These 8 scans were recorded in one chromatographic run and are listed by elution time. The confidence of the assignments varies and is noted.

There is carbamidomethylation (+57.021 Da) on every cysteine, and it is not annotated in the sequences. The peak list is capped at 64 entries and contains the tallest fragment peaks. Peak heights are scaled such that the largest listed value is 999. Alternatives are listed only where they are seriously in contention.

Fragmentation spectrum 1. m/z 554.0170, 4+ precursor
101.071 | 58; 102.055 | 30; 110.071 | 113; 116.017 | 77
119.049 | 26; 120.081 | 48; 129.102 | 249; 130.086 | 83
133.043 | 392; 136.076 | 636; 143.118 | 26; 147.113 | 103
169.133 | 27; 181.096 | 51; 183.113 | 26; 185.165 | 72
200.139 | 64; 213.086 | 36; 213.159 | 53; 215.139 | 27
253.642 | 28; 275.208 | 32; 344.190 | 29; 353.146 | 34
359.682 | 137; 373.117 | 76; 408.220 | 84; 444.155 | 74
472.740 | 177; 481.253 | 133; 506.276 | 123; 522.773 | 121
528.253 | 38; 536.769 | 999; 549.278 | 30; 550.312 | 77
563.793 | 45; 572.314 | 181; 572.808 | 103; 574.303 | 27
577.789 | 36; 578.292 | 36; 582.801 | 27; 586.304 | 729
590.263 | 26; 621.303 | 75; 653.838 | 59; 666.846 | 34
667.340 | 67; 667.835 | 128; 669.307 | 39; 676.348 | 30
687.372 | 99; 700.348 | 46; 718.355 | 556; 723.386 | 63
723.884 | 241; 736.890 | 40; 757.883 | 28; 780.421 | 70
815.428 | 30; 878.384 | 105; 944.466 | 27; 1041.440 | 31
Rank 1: RFVFHQEQVYCPDCAKK with an M+1 precursor 0.99
Peak annotations:
101.071 | 58 imm. Q; 102.055 | 30 imm. E; 110.071 | 113 imm. H; 116.017 | 77 n/a
119.049 | 26 n/a; 120.081 | 48 imm. F; 129.102 | 249 y1-H2O; 130.086 | 83 y1-NH3
133.043 | 392 imm. C(cam); 136.076 | 636 imm. Y; 143.118 | 26 n/a; 147.113 | 103 y1
169.133 | 27 n/a; 181.096 | 51 n/a; 183.113 | 26 n/a; 185.165 | 72 n/a
200.139 | 64 int(AK); 213.086 | 36 int(PD); 213.159 | 53 n/a; 215.139 | 27 n/a
253.642 | 28 y4++; 275.208 | 32 y2; 344.190 | 29 b5++; 353.146 | 34 n/a
359.682 | 137 y6++; 373.117 | 76 int(CPD); 408.220 | 84 b6++; 444.155 | 74 int(PDCA)
472.740 | 177 b7++; 481.253 | 133 n/a; 506.276 | 123 y4; 522.773 | 121 n/a
528.253 | 38 b8-NH3++; 536.769 | 999 b8++; 549.278 | 30 n/a; 550.312 | 77 b4
563.793 | 45 n/a; 572.314 | 181 n/a; 572.808 | 103 n/a; 574.303 | 27 n/a
577.789 | 36 b9-NH3++; 578.292 | 36 b9-NH3++ 13C; 582.801 | 27 n/a; 586.304 | 729 b9++
590.263 | 26 n/a; 621.303 | 75 y5; 653.838 | 59 n/a; 666.846 | 34 n/a
667.340 | 67 n/a; 667.835 | 128 b10++; 669.307 | 39 n/a; 676.348 | 30 n/a
687.372 | 99 b5; 700.348 | 46 y6-H2O; 718.355 | 556 y6; 723.386 | 63 n/a
723.884 | 241 n/a; 736.890 | 40 n/a; 757.883 | 28 n/a; 780.421 | 70 n/a
815.428 | 30 b6; 878.384 | 105 y7; 944.466 | 27 b7; 1041.440 | 31 y8

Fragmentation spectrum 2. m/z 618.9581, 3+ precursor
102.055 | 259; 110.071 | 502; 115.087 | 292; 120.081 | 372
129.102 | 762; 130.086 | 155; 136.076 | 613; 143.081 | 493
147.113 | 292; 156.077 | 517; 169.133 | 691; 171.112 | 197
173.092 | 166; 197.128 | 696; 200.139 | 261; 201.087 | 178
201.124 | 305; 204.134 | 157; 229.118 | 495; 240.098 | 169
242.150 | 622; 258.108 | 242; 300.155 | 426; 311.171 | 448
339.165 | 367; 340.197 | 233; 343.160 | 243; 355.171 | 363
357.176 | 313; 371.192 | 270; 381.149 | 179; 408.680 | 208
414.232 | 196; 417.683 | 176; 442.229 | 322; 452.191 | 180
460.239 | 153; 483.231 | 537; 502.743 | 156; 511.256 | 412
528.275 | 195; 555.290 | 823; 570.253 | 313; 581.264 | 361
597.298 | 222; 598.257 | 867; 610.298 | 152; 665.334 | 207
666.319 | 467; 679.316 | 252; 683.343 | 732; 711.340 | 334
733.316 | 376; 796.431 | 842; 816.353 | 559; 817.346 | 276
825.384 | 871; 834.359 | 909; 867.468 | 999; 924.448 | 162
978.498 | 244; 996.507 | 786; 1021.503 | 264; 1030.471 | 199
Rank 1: KNPDDYTPVNIDGAHAQ 0.99
Species: Homo sapiens
Peak annotations:
102.055 | 259 n/a; 110.071 | 502 imm. H; 115.087 | 292 n/a; 120.081 | 372 n/a
129.102 | 762 n/a; 130.086 | 155 n/a; 136.076 | 613 imm. Y; 143.081 | 493 n/a
147.113 | 292 n/a; 156.077 | 517 n/a; 169.133 | 691 n/a; 171.112 | 197 n/a
173.092 | 166 n/a; 197.128 | 696 n/a; 200.139 | 261 n/a; 201.087 | 178 y2-NH3
201.124 | 305 n/a; 204.134 | 157 n/a; 229.118 | 495 n/a; 240.098 | 169 n/a
242.150 | 622 n/a; 258.108 | 242 n/a; 300.155 | 426 n/a; 311.171 | 448 int(PVN)
339.165 | 367 n/a; 340.197 | 233 b3; 343.160 | 243 int(NID); 355.171 | 363 y3
357.176 | 313 int(IDGA); 371.192 | 270 n/a; 381.149 | 179 int(DGAH); 408.680 | 208 b7-H2O++
414.232 | 196 n/a; 417.683 | 176 b7++; 442.229 | 322 int(VNID); 452.191 | 180 n/a
460.239 | 153 n/a; 483.231 | 537 y5; 502.743 | 156 y10-NH3++; 511.256 | 412 y10++
528.275 | 195 n/a; 555.290 | 823 n/a; 570.253 | 313 b5; 581.264 | 361 n/a
597.298 | 222 n/a; 598.257 | 867 y6; 610.298 | 152 n/a; 665.334 | 207 n/a
666.319 | 467 n/a; 679.316 | 252 n/a; 683.343 | 732 n/a; 711.340 | 334 y7
733.316 | 376 b6; 796.431 | 842 n/a; 816.353 | 559 b7-H2O; 817.346 | 276 n/a
825.384 | 871 y8; 834.359 | 909 b7; 867.468 | 999 n/a; 924.448 | 162 y9
978.498 | 244 n/a; 996.507 | 786 n/a; 1021.503 | 264 y10; 1030.471 | 199 b9

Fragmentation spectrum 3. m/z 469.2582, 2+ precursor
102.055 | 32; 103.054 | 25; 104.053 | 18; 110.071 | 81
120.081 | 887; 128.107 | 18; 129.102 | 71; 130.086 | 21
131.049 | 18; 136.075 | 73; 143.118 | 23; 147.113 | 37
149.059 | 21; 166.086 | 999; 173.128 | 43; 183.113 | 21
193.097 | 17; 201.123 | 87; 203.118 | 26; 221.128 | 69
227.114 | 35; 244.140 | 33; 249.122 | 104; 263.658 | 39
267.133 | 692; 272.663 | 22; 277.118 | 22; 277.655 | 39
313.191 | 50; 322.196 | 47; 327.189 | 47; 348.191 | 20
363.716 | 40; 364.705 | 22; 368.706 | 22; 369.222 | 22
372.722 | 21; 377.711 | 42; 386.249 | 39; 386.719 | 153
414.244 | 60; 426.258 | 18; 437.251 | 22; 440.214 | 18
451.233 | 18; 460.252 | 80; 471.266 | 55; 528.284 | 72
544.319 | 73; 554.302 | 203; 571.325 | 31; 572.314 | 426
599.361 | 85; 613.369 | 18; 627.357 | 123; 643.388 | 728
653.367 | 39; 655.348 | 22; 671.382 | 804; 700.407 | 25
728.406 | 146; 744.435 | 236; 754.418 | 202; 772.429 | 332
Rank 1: SRGIGTVTF 0.99
Species: Homo sapiens
Peak annotations:
102.055 | 32 n/a; 103.054 | 25 n/a; 104.053 | 18 n/a; 110.071 | 81 n/a
120.081 | 887 imm. F; 128.107 | 18 n/a; 129.102 | 71 n/a; 130.086 | 21 n/a
131.049 | 18 n/a; 136.075 | 73 n/a; 143.118 | 23 n/a; 147.113 | 37 n/a
149.059 | 21 n/a; 166.086 | 999 y1; 173.128 | 43 int(TV-CO); 183.113 | 21 int(TV-H2O)
193.097 | 17 n/a; 201.123 | 87 int(TV); 203.118 | 26 n/a; 221.128 | 69 n/a
227.114 | 35 b2-NH3; 244.140 | 33 b2; 249.122 | 104 y2-H2O; 263.658 | 39 n/a
267.133 | 692 y2; 272.663 | 22 n/a; 277.118 | 22 n/a; 277.655 | 39 b6-H2O++
313.191 | 50 n/a; 322.196 | 47 n/a; 327.189 | 47 b7-H2O++; 348.191 | 20 y3-H2O
363.716 | 40 n/a; 364.705 | 22 n/a; 368.706 | 22 n/a; 369.222 | 22 n/a
372.722 | 21 n/a; 377.711 | 42 b8-H2O++; 386.249 | 39 a4; 386.719 | 153 b8++
414.244 | 60 b4; 426.258 | 18 n/a; 437.251 | 22 n/a; 440.214 | 18 n/a
451.233 | 18 n/a; 460.252 | 80 precursor-H2O++; 471.266 | 55 b5; 528.284 | 72 n/a
544.319 | 73 a6; 554.302 | 203 b6-H2O; 571.325 | 31 n/a; 572.314 | 426 b6
599.361 | 85 n/a; 613.369 | 18 n/a; 627.357 | 123 n/a; 643.388 | 728 a7
653.367 | 39 b7-H2O; 655.348 | 22 n/a; 671.382 | 804 b7; 700.407 | 25 n/a
728.406 | 146 n/a; 744.435 | 236 a8; 754.418 | 202 b8-H2O; 772.429 | 332 b8

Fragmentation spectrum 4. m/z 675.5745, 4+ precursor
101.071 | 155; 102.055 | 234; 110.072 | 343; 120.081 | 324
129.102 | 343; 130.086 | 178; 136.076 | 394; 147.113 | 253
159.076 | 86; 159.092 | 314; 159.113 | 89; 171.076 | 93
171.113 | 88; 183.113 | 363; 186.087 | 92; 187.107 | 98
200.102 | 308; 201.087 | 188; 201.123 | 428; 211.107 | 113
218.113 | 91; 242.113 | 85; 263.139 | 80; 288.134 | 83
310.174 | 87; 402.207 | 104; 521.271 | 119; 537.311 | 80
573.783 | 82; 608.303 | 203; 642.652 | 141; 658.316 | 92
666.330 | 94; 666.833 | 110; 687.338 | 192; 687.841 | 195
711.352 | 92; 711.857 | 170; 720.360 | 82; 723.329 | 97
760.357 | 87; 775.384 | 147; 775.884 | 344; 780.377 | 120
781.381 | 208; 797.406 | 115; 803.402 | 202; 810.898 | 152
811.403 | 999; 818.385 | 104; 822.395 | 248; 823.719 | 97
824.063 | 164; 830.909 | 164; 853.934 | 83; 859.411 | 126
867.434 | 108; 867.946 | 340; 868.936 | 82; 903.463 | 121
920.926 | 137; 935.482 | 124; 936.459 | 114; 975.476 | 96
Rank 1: EVEYRTTTGTWAETHIVDSPNYK with an M+2 precursor 0.99
Species: Homo sapiens
Peak annotations:
101.071 | 155 n/a; 102.055 | 234 a1; 110.072 | 343 imm. H; 120.081 | 324 n/a
129.102 | 343 y1-H2O; 130.086 | 178 y1-NH3; 136.076 | 394 imm. Y; 147.113 | 253 y1
159.076 | 86 n/a; 159.092 | 314 imm. W; 159.113 | 89 n/a; 171.076 | 93 n/a
171.113 | 88 n/a; 183.113 | 363 n/a; 186.087 | 92 n/a; 187.107 | 98 n/a
200.102 | 308 n/a; 201.087 | 188 n/a; 201.123 | 428 a2; 211.107 | 113 b2-H2O
218.113 | 91 n/a; 242.113 | 85 n/a; 263.139 | 80 n/a; 288.134 | 83 n/a
310.174 | 87 y2; 402.207 | 104 n/a; 521.271 | 119 y4; 537.311 | 80 n/a
573.783 | 82 n/a; 608.303 | 203 y5; 642.652 | 141 n/a; 658.316 | 92 n/a
666.330 | 94 n/a; 666.833 | 110 n/a; 687.338 | 192 y12++; 687.841 | 195 y12++ 13C
711.352 | 92 n/a; 711.857 | 170 n/a; 720.360 | 82 n/a; 723.329 | 97 y6
760.357 | 87 b6-H2O; 775.384 | 147 n/a; 775.884 | 344 n/a; 780.377 | 120 y13++
781.381 | 208 n/a; 797.406 | 115 n/a; 803.402 | 202 n/a; 810.898 | 152 n/a
811.403 | 999 n/a; 818.385 | 104 n/a; 822.395 | 248 y7; 823.719 | 97 y21+++
824.063 | 164 n/a; 830.909 | 164 n/a; 853.934 | 83 n/a; 859.411 | 126 y15++
867.434 | 108 n/a; 867.946 | 340 n/a; 868.936 | 82 n/a; 903.463 | 121 n/a
920.926 | 137 n/a; 935.482 | 124 y8; 936.459 | 114 n/a; 975.476 | 96 n/a

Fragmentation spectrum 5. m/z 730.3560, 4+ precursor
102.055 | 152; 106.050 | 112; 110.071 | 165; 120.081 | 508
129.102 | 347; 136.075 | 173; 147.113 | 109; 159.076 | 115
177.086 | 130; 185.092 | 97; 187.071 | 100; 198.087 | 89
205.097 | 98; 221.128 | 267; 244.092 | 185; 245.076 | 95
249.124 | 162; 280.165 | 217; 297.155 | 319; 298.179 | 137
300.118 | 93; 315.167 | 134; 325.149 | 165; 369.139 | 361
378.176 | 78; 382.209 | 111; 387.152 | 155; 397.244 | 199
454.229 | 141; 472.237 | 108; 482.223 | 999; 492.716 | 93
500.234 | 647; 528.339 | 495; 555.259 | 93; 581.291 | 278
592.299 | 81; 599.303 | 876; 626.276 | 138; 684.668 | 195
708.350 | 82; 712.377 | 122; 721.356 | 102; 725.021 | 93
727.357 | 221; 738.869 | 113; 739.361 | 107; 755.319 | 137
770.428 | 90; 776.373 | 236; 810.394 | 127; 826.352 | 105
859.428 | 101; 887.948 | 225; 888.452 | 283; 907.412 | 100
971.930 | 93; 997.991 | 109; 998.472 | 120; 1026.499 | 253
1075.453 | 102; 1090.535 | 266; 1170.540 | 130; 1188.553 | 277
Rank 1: EGGVFTFGAGGYGQLGHNSTSHEINPRK with an M+1 precursor 0.90
Species: Homo sapiens
Peak annotations:
102.055 | 152 a1; 106.050 | 112 n/a; 110.071 | 165 imm. H; 120.081 | 508 imm. F
129.102 | 347 y1-H2O; 136.075 | 173 imm. Y; 147.113 | 109 y1; 159.076 | 115 a2
177.086 | 130 n/a; 185.092 | 97 n/a; 187.071 | 100 b2; 198.087 | 89 n/a
205.097 | 98 n/a; 221.128 | 267 n/a; 244.092 | 185 b3; 245.076 | 95 n/a
249.124 | 162 n/a; 280.165 | 217 n/a; 297.155 | 319 n/a; 298.179 | 137 n/a
300.118 | 93 n/a; 315.167 | 134 n/a; 325.149 | 165 b4-H2O; 369.139 | 361 n/a
378.176 | 78 n/a; 382.209 | 111 n/a; 387.152 | 155 n/a; 397.244 | 199 n/a
454.229 | 141 int(EINP); 472.237 | 108 n/a; 482.223 | 999 n/a; 492.716 | 93 n/a
500.234 | 647 n/a; 528.339 | 495 n/a; 555.259 | 93 n/a; 581.291 | 278 n/a
592.299 | 81 y16+++; 599.303 | 876 n/a; 626.276 | 138 n/a; 684.668 | 195 y19+++
708.350 | 82 y20+++; 712.377 | 122 n/a; 721.356 | 102 n/a; 725.021 | 93 n/a
727.357 | 221 y21+++; 738.869 | 113 y13++; 739.361 | 107 n/a; 755.319 | 137 n/a
770.428 | 90 n/a; 776.373 | 236 y22+++; 810.394 | 127 n/a; 826.352 | 105 n/a
859.428 | 101 y15++; 887.948 | 225 y16++; 888.452 | 283 y16++ 13C; 907.412 | 100 n/a
971.930 | 93 n/a; 997.991 | 109 y18++; 998.472 | 120 n/a; 1026.499 | 253 y19++
1075.453 | 102 n/a; 1090.535 | 266 y21++; 1170.540 | 130 n/a; 1188.553 | 277 n/a

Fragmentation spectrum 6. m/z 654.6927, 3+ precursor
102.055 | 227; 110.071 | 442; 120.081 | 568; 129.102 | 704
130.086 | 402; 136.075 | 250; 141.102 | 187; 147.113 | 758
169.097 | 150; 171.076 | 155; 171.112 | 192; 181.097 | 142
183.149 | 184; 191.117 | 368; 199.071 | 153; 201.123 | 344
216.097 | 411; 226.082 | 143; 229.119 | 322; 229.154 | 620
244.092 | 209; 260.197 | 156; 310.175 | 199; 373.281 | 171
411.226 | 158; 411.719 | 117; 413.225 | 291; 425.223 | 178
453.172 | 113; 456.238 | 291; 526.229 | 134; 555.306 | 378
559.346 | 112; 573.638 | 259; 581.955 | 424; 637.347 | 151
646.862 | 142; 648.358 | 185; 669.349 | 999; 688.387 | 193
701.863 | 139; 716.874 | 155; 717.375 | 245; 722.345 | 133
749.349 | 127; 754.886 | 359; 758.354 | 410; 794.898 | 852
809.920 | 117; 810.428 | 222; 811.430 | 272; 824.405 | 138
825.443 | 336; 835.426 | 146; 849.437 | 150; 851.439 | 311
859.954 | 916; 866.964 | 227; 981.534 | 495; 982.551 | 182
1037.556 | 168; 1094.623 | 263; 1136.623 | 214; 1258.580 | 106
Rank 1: TTPPTTATPIRHRPRPY 0.45
Peak annotations:
102.055 | 227 n/a; 110.071 | 442 imm. H; 120.081 | 568 n/a; 129.102 | 704 n/a
130.086 | 402 n/a; 136.075 | 250 imm. Y; 141.102 | 187 n/a; 147.113 | 758 n/a
169.097 | 150 n/a; 171.076 | 155 n/a; 171.112 | 192 n/a; 181.097 | 142 n/a
183.149 | 184 n/a; 191.117 | 368 n/a; 199.071 | 153 n/a; 201.123 | 344 n/a
216.097 | 411 n/a; 226.082 | 143 n/a; 229.119 | 322 n/a; 229.154 | 620 n/a
244.092 | 209 n/a; 260.197 | 156 n/a; 310.175 | 199 n/a; 373.281 | 171 n/a
411.226 | 158 n/a; 411.719 | 117 n/a; 413.225 | 291 y6++; 425.223 | 178 n/a
453.172 | 113 n/a; 456.238 | 291 n/a; 526.229 | 134 n/a; 555.306 | 378 n/a
559.346 | 112 n/a; 573.638 | 259 n/a; 581.955 | 424 n/a; 637.347 | 151 n/a
646.862 | 142 y10++; 648.358 | 185 n/a; 669.349 | 999 n/a; 688.387 | 193 y5
701.863 | 139 n/a; 716.874 | 155 n/a; 717.375 | 245 n/a; 722.345 | 133 n/a
749.349 | 127 n/a; 754.886 | 359 n/a; 758.354 | 410 n/a; 794.898 | 852 n/a
809.920 | 117 n/a; 810.428 | 222 n/a; 811.430 | 272 n/a; 824.405 | 138 n/a
825.443 | 336 y6; 835.426 | 146 n/a; 849.437 | 150 n/a; 851.439 | 311 n/a
859.954 | 916 n/a; 866.964 | 227 n/a; 981.534 | 495 b10; 982.551 | 182 n/a
1037.556 | 168 n/a; 1094.623 | 263 y8; 1136.623 | 214 n/a; 1258.580 | 106 n/a

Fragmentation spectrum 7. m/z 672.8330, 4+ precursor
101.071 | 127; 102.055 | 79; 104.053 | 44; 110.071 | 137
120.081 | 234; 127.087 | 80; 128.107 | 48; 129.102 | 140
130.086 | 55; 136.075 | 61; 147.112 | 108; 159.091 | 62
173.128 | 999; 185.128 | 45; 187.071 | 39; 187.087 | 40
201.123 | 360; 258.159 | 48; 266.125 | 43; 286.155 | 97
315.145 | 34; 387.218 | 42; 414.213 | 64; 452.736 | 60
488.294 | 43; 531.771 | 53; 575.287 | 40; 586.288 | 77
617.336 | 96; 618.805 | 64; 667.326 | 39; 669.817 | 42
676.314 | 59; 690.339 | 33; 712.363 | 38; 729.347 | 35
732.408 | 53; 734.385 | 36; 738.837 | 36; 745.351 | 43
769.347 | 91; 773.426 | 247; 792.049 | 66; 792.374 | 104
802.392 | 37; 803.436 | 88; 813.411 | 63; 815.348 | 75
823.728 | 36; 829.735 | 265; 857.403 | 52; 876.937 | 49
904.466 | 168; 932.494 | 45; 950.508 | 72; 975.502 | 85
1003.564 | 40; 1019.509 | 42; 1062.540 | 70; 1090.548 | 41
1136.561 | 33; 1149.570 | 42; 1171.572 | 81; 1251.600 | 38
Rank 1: TVLAIRYDAFGEDSSSAMGVENRAK with an M+1 precursor 0.99
Species: Homo sapiens
Peak annotations:
101.071 | 127 n/a; 102.055 | 79 imm. E; 104.053 | 44 imm. M; 110.071 | 137 n/a
120.081 | 234 imm. F; 127.087 | 80 n/a; 128.107 | 48 n/a; 129.102 | 140 y1-H2O
130.086 | 55 y1-NH3; 136.075 | 61 imm. Y; 147.112 | 108 y1; 159.091 | 62 n/a
173.128 | 999 a2; 185.128 | 45 int(LA); 187.071 | 39 int(DA); 187.087 | 40 n/a
201.123 | 360 b2; 258.159 | 48 n/a; 266.125 | 43 n/a; 286.155 | 97 n/a
315.145 | 34 n/a; 387.218 | 42 y7++; 414.213 | 64 n/a; 452.736 | 60 y8++
488.294 | 43 y4; 531.771 | 53 y10++; 575.287 | 40 y11++; 586.288 | 77 n/a
617.336 | 96 y5; 618.805 | 64 y12++; 667.326 | 39 n/a; 669.817 | 42 n/a
676.314 | 59 y13++; 690.339 | 33 n/a; 712.363 | 38 n/a; 729.347 | 35 n/a
732.408 | 53 n/a; 734.385 | 36 n/a; 738.837 | 36 n/a; 745.351 | 43 n/a
769.347 | 91 y15++; 773.426 | 247 y7; 792.049 | 66 n/a; 792.374 | 104 n/a
802.392 | 37 n/a; 803.436 | 88 n/a; 813.411 | 63 n/a; 815.348 | 75 n/a
823.728 | 36 n/a; 829.735 | 265 y23+++; 857.403 | 52 n/a; 876.937 | 49 n/a
904.466 | 168 y8; 932.494 | 45 n/a; 950.508 | 72 n/a; 975.502 | 85 y9
1003.564 | 40 b9; 1019.509 | 42 n/a; 1062.540 | 70 y10; 1090.548 | 41 n/a
1136.561 | 33 n/a; 1149.570 | 42 y11; 1171.572 | 81 n/a; 1251.600 | 38 n/a

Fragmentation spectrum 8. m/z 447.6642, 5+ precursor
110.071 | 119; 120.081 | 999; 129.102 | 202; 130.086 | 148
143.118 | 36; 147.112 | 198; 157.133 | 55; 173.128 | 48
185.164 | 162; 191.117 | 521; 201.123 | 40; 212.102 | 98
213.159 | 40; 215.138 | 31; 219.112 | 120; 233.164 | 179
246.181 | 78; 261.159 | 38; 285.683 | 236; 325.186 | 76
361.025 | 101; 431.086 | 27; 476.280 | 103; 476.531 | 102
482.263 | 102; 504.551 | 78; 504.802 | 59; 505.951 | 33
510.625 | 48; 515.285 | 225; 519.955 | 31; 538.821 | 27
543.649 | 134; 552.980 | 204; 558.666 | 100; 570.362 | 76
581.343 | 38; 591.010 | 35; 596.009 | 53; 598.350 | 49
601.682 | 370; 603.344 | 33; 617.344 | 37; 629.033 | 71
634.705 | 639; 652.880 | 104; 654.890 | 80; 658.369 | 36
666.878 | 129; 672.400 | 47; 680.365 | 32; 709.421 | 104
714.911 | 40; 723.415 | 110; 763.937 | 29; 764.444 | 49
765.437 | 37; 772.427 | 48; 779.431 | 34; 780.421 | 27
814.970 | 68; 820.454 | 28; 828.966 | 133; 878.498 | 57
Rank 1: AFIVELRQLSRVNHPNIVK with an M+1 precursor 0.99
Species: Homo sapiens
Peak annotations:
110.071 | 119 imm. H; 120.081 | 999 imm. F; 129.102 | 202 y1-H2O; 130.086 | 148 y1-NH3
143.118 | 36 n/a; 147.112 | 198 y1; 157.133 | 55 n/a; 173.128 | 48 int(LS-CO)
185.164 | 162 int(IV-CO); 191.117 | 521 a2; 201.123 | 40 int(LS); 212.102 | 98 int(PN)
213.159 | 40 int(IV); 215.138 | 31 n/a; 219.112 | 120 b2; 233.164 | 179 int(FI-CO)
246.181 | 78 y2; 261.159 | 38 int(FI); 285.683 | 236 y5++; 325.186 | 76 int(PNI)
361.025 | 101 n/a; 431.086 | 27 n/a; 476.280 | 103 n/a; 476.531 | 102 n/a
482.263 | 102 n/a; 504.551 | 78 n/a; 504.802 | 59 n/a; 505.951 | 33 n/a
510.625 | 48 n/a; 515.285 | 225 n/a; 519.955 | 31 n/a; 538.821 | 27 y9++
543.649 | 134 n/a; 552.980 | 204 n/a; 558.666 | 100 y14+++; 570.362 | 76 y5
581.343 | 38 n/a; 591.010 | 35 n/a; 596.009 | 53 n/a; 598.350 | 49 n/a
601.682 | 370 y15+++; 603.344 | 33 n/a; 617.344 | 37 n/a; 629.033 | 71 n/a
634.705 | 639 y16+++; 652.880 | 104 n/a; 654.890 | 80 n/a; 658.369 | 36 n/a
666.878 | 129 n/a; 672.400 | 47 y17+++; 680.365 | 32 n/a; 709.421 | 104 n/a
714.911 | 40 n/a; 723.415 | 110 n/a; 763.937 | 29 b13++; 764.444 | 49 b13++ 13C
765.437 | 37 n/a; 772.427 | 48 n/a; 779.431 | 34 n/a; 780.421 | 27 n/a
814.970 | 68 n/a; 820.454 | 28 n/a; 828.966 | 133 n/a; 878.498 | 57 n/a

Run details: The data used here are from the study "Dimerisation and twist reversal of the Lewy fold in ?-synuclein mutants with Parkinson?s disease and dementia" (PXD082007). Sample source (organism): Homo sapiens. Sarkosyl-insoluble pellets dissolved in hexafluoroisopropanol, dried, reduced/alkylated in urea, digested with Lys-C then trypsin, desalted on C18/Poros R3 stage tips; label-free LC-MS/MS on Q Exactive Plus Orbitrap. Sample details: material: brain; extract: sarkosyl-insoluble fraction; method: label-free LC-MS/MS, Q Exactive Plus. Proteolytic enzyme: trypsin. Fragmentation | HCD.